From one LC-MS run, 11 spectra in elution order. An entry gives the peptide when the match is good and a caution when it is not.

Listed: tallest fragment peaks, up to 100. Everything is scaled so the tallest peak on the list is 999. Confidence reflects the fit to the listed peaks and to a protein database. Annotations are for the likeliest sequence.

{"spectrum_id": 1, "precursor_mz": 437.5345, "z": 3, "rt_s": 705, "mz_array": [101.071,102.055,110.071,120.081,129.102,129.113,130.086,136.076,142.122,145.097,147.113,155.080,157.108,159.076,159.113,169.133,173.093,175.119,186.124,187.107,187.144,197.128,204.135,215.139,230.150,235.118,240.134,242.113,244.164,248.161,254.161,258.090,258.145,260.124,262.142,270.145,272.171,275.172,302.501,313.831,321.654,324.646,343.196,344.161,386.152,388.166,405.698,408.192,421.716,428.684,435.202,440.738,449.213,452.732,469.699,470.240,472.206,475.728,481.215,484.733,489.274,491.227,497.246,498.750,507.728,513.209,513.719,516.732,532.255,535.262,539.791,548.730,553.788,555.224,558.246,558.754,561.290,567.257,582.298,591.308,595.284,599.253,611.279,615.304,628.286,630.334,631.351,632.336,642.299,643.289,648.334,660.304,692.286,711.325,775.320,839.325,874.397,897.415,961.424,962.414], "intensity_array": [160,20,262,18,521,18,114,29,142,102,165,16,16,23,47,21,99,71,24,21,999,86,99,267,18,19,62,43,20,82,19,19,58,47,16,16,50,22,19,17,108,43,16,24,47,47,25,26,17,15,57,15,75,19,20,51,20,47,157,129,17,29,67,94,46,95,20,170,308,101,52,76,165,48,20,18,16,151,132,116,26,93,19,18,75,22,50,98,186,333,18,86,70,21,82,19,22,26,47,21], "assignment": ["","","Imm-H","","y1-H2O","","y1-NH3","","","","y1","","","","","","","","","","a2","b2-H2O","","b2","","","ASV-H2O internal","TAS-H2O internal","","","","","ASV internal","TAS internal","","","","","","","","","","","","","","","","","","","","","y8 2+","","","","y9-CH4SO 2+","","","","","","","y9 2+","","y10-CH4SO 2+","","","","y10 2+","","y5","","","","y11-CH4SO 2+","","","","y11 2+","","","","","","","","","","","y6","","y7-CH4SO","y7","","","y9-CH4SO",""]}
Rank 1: ITASVM(+15.99)HM(+31.99)GGMK
Match probability: 0.55
Could also be: ITASVM(+15.99)HMGGM(+31.99)K - 0.30; something unlisted - 0.15

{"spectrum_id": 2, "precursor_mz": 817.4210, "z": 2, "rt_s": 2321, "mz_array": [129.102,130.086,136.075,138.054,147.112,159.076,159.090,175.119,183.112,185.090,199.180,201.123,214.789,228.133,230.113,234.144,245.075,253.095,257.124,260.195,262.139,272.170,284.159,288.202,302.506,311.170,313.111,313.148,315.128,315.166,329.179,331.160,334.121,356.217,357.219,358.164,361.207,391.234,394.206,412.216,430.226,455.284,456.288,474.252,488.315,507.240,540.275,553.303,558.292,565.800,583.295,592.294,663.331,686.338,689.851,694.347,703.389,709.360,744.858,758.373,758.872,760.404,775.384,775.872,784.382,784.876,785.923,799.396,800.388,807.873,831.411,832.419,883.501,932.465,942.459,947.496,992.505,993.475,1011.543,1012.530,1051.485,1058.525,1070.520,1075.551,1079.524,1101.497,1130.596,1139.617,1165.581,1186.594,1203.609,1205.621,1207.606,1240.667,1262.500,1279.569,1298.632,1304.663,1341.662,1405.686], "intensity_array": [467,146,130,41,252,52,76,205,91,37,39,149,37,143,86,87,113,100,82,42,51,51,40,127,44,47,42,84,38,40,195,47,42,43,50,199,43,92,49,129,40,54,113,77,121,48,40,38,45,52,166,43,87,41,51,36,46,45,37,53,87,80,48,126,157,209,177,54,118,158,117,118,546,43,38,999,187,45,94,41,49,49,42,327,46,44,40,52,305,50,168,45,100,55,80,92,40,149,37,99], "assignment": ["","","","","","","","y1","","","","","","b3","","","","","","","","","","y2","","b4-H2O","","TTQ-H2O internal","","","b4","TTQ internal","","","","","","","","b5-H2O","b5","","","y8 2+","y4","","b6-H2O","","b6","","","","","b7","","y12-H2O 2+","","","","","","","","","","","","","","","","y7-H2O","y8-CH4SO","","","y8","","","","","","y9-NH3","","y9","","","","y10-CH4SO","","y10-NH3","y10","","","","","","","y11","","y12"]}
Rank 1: GAVTTQQPM(+15.99)SQSLLR with an M+1 precursor
Match probability: 0.98
Calculated mass: 1631.8301 Da
Bonds covered: 8 of 14
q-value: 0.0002

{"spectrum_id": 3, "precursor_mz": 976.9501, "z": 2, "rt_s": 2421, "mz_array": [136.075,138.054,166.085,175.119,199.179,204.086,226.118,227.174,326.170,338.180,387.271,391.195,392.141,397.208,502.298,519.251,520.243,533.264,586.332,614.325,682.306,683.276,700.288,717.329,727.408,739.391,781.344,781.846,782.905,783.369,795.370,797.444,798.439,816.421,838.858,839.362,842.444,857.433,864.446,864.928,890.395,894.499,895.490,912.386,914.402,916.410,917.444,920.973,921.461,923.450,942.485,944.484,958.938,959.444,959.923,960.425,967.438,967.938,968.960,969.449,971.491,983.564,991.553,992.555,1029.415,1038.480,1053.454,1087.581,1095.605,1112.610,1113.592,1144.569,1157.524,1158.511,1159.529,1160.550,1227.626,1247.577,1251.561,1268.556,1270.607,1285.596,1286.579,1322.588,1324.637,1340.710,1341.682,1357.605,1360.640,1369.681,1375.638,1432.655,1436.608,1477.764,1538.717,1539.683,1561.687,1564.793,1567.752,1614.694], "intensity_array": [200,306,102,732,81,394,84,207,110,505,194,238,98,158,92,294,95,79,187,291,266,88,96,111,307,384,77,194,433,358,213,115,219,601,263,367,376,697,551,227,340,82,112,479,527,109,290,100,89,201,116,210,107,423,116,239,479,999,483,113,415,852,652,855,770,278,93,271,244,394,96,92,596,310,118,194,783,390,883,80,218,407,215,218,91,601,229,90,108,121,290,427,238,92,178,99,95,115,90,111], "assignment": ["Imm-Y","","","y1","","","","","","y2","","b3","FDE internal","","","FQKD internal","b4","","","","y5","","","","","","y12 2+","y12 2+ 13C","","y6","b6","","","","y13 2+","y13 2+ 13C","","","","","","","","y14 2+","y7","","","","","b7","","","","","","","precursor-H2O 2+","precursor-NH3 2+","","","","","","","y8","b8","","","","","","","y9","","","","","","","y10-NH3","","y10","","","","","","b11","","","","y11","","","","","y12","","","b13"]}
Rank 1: KFDEFQKDMTSQEYR with an M+1 precursor
Match probability: 0.99
Calculated mass: 1950.8782 Da
Bonds covered: 13 of 14
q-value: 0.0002

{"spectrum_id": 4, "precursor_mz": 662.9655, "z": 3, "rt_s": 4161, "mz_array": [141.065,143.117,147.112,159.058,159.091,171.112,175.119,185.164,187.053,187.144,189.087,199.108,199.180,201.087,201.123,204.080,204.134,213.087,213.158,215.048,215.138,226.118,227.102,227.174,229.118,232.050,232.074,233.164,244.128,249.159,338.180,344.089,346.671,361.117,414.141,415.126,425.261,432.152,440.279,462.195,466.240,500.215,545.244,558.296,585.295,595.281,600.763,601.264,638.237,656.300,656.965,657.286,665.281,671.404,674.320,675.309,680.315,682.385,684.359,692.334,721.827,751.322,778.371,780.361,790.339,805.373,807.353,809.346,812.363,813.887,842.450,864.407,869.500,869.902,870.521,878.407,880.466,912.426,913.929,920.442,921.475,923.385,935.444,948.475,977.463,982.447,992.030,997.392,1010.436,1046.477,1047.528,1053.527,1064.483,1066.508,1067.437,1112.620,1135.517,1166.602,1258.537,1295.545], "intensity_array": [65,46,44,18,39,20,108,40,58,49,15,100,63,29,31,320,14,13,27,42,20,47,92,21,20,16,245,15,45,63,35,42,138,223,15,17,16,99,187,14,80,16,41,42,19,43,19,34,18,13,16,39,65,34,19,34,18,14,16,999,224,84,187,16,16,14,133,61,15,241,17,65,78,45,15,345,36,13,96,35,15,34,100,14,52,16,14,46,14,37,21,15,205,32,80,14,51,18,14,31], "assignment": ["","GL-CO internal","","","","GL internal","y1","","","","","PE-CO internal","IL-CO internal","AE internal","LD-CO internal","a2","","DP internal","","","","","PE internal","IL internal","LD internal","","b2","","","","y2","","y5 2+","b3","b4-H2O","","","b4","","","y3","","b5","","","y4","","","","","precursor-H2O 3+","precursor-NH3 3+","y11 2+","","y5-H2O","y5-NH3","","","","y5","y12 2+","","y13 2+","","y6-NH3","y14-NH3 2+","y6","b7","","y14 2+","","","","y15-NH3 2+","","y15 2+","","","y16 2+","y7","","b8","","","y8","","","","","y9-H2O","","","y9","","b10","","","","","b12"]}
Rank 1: C(+57.02)AEAILENSGLDPEQYR + a sodium ion in place of a proton (+21.982 Da) (site open)
Match probability: 0.90

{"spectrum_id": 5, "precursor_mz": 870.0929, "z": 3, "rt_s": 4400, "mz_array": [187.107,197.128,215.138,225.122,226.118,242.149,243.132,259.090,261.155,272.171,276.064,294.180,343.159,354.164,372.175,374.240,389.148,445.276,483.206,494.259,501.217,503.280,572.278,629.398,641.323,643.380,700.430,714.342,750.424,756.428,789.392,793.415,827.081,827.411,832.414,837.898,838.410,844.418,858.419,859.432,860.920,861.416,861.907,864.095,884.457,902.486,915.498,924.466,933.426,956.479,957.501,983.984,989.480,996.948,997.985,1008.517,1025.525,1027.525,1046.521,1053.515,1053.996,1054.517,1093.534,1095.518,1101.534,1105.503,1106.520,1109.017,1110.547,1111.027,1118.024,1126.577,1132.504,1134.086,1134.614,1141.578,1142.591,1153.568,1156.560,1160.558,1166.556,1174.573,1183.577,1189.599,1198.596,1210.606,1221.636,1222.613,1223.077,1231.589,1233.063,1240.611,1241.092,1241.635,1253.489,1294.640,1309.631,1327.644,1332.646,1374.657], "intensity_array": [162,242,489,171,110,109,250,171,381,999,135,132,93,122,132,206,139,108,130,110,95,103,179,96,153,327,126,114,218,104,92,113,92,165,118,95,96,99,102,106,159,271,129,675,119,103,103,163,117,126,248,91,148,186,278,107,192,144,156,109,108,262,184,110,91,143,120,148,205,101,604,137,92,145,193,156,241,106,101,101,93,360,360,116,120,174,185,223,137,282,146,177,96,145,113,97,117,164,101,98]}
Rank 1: not identified

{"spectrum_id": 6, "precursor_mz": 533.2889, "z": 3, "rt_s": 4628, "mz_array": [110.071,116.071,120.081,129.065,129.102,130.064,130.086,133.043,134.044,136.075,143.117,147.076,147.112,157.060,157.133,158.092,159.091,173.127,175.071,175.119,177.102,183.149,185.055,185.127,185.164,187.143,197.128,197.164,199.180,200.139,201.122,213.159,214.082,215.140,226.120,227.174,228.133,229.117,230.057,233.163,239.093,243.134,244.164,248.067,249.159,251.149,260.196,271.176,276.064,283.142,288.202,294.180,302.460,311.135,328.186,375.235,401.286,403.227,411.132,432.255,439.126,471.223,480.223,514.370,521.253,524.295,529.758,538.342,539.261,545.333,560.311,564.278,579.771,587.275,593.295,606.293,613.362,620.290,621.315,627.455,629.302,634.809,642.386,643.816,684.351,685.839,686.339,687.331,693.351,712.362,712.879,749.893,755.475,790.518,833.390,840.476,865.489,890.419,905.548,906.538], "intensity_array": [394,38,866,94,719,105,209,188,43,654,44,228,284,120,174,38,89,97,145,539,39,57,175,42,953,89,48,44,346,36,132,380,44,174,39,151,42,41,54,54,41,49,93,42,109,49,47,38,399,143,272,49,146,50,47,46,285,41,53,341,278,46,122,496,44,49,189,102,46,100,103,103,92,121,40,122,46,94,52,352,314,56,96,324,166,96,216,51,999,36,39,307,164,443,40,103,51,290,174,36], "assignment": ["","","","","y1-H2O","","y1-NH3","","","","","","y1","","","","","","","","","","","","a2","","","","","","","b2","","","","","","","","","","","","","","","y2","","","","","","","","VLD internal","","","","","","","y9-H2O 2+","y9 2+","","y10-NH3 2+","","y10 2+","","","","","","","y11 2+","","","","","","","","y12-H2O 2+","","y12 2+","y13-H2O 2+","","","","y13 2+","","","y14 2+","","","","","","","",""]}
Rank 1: VIVLDVPSPPEGPLK + a calcium ion in place of two protons (+37.947 Da) (site open)
Match probability: 0.90

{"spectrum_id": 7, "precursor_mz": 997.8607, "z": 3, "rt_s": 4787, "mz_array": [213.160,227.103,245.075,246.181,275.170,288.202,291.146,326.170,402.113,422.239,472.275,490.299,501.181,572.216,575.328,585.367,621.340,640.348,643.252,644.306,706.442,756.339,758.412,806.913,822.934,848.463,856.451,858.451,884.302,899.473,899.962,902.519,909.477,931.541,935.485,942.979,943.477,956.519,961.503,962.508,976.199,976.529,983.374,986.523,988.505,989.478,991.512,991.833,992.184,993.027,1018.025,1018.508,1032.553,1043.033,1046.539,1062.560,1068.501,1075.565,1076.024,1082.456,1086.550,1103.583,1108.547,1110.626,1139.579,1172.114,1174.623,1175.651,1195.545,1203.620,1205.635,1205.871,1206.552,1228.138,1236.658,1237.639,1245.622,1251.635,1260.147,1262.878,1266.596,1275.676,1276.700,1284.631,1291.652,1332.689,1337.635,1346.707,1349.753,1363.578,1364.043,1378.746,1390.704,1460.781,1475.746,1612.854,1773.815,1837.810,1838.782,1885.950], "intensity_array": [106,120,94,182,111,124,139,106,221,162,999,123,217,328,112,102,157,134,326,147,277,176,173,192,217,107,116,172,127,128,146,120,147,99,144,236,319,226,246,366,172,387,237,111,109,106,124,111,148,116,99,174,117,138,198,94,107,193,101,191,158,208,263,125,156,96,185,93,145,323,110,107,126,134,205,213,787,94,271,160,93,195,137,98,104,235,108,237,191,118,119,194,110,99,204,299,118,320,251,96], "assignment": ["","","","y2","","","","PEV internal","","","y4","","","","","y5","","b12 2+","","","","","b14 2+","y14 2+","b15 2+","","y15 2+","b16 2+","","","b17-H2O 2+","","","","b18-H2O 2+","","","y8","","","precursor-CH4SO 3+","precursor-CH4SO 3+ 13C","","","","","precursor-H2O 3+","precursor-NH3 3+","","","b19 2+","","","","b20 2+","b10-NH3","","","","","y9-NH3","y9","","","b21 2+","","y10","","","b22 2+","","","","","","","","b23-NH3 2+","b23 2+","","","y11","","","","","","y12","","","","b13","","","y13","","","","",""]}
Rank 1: KLM(+15.99)HQAALLGEAVHEATAFGWQIPEVK with an M+1 precursor
Match probability: 0.98
Calculated mass: 2989.5484 Da
Bonds covered: 13 of 26
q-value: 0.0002

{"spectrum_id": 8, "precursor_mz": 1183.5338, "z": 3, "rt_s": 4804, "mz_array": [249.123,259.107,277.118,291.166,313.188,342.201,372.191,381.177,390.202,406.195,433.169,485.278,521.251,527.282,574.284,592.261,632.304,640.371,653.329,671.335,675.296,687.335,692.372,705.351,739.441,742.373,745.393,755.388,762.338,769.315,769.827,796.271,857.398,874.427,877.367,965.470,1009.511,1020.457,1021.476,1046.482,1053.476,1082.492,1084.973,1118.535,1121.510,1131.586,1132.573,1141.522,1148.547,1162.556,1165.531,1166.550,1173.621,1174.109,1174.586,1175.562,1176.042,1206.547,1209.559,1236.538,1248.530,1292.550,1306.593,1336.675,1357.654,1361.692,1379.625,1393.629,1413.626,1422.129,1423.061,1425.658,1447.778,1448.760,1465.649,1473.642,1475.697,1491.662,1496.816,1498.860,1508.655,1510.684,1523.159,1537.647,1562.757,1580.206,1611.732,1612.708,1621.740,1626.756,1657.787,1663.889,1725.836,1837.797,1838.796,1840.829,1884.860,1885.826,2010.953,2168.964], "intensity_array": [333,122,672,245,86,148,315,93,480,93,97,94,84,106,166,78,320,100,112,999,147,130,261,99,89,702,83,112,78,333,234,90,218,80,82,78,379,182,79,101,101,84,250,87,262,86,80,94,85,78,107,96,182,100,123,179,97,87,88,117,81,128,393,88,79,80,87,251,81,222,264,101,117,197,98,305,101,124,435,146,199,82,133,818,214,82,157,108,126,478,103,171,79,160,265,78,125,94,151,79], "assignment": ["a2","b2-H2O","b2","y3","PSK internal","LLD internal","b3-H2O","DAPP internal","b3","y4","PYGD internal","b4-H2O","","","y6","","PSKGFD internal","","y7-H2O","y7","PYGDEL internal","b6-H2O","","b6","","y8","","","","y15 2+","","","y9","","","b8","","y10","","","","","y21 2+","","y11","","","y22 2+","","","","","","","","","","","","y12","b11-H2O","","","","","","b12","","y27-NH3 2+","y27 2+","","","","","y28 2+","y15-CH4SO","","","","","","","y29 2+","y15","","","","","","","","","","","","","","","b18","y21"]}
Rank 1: EFLLDSPYGDELPSKGFDPGM(+15.99)DTYDAPPADGSK with an M+1 precursor
Match probability: 0.85
Could also be: EFLLDSPYGDELPSKGFDP(+15.99)GMDTYDAPPADGSK with an M+1 precursor - 0.10
Calculated mass: 3546.5661 Da
Bonds covered: 18 of 32
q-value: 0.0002
Taxon: Nasonia vitripennis

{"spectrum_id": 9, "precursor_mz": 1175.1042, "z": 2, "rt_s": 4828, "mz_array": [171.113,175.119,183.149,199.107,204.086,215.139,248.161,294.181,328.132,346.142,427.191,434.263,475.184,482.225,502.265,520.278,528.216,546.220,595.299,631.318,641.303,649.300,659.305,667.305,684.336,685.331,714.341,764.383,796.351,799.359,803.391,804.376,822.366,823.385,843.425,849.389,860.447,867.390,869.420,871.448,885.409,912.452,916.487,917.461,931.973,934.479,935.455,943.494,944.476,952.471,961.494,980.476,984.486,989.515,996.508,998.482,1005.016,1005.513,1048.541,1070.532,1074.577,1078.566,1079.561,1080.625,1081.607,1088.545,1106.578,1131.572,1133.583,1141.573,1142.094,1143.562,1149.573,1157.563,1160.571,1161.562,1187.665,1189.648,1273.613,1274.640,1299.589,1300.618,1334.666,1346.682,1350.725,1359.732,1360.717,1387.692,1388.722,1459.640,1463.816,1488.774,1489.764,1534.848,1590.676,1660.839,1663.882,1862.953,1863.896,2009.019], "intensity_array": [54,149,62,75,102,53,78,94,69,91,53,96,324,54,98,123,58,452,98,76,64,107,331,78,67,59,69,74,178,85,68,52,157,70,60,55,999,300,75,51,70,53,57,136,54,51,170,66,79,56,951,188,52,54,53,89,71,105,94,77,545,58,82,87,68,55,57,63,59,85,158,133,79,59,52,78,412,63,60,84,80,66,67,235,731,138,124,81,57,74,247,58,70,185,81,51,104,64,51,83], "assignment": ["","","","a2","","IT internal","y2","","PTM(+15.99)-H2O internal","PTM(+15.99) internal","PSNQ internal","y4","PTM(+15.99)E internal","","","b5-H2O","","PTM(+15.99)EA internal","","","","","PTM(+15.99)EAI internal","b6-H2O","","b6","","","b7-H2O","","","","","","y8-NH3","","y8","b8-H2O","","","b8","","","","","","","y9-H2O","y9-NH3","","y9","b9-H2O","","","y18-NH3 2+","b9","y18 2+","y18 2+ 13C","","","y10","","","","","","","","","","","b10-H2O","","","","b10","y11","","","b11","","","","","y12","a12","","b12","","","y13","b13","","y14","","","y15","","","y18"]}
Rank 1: EPLPTM(+15.99)EAIYLITPSNQSVTK with an M+1 precursor
Match probability: 0.99
Calculated mass: 2347.1981 Da
Bonds covered: 11 of 20
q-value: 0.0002
Taxon: Nasonia vitripennis

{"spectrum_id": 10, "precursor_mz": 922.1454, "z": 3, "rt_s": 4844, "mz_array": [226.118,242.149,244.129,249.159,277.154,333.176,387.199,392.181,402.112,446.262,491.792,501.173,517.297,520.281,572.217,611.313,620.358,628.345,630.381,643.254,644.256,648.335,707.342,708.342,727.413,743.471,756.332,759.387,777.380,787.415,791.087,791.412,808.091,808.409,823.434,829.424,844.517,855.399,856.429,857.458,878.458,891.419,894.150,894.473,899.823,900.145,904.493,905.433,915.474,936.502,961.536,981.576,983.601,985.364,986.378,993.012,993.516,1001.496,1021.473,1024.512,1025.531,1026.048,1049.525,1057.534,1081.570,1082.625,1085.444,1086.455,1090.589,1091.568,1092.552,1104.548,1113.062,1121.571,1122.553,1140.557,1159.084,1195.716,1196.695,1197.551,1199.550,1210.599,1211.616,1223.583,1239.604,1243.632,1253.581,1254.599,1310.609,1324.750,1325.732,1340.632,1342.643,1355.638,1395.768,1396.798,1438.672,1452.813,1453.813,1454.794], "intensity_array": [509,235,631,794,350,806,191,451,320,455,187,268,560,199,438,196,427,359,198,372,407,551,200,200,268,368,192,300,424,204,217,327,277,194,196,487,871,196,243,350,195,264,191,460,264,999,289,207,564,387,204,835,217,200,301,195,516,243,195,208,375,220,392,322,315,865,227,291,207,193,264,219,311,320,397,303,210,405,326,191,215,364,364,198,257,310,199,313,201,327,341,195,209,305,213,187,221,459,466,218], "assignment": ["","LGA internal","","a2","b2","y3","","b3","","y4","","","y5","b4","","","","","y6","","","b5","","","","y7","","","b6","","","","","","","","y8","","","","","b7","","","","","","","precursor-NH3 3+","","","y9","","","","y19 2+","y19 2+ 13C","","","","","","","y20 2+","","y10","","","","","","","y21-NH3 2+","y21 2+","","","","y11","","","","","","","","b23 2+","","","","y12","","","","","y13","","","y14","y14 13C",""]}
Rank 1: LYDKQENGTM(+15.99)LGAELTHTLLALGEK with an M+3 precursor
Match probability: 0.98
Calculated mass: 2760.4004 Da
Bonds covered: 19 of 24
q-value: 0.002
Taxon: Nasonia vitripennis

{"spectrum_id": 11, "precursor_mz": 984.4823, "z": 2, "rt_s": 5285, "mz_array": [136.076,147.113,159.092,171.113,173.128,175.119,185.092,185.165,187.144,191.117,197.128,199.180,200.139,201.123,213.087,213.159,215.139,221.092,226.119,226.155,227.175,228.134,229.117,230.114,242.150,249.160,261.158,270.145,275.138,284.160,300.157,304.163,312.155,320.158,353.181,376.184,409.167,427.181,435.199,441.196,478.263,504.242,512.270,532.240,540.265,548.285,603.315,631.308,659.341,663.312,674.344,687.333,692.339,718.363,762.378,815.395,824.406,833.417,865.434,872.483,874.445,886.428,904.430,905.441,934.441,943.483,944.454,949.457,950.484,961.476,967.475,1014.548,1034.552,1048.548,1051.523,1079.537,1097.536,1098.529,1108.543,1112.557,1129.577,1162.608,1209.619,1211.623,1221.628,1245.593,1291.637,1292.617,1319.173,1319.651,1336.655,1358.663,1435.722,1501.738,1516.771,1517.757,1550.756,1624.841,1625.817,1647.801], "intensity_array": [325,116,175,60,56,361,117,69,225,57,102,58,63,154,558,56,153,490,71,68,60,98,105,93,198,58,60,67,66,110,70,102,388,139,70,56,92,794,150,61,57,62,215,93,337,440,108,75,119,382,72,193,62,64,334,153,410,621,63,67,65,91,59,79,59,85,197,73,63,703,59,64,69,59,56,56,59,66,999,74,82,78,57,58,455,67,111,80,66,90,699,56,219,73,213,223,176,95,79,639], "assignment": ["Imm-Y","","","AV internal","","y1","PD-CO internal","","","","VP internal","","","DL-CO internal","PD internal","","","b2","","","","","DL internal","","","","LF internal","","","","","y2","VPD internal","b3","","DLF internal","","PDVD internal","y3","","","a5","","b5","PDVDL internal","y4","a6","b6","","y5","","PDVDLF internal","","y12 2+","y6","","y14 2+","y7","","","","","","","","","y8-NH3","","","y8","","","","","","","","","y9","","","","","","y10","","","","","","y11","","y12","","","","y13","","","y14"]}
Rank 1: YGVPDVDLFQAVDLMER with an M+1 precursor
Match probability: 0.99
Calculated mass: 1965.9506 Da
Bonds covered: 15 of 16
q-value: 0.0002
Taxon: Nasonia vitripennis

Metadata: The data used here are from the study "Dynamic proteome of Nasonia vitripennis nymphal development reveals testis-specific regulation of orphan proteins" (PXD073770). Material from Nasonia vitripennis was analysed. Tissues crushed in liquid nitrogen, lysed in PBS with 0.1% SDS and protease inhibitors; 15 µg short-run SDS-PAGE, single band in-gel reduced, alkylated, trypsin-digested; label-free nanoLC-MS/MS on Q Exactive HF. The peptides come from proteins digested with trypsin. Acquisition instrument: Q Exactive HF.